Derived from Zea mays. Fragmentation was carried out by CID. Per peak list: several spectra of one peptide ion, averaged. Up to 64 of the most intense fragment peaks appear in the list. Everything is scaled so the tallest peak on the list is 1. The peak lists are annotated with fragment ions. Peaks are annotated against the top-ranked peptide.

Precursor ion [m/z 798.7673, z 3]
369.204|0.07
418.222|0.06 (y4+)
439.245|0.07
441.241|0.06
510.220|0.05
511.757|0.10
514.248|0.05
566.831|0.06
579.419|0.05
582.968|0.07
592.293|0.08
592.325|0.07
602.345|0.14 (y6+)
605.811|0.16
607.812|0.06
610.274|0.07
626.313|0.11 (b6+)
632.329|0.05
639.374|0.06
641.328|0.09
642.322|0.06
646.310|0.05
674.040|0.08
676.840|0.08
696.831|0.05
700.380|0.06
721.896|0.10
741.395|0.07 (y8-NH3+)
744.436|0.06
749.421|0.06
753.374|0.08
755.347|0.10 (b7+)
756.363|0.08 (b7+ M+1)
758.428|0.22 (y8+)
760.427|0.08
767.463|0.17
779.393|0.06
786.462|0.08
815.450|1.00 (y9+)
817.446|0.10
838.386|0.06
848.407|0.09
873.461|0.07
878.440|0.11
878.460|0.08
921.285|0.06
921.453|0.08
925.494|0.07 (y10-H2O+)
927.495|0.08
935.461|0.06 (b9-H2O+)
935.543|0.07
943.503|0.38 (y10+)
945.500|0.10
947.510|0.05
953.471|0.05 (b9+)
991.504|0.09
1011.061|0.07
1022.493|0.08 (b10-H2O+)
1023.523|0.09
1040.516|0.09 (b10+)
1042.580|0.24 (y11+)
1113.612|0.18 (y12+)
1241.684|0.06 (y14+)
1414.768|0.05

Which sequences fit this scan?
VTVNPDEVVSLGAAVQGGVLAGDVK (prob. 99%)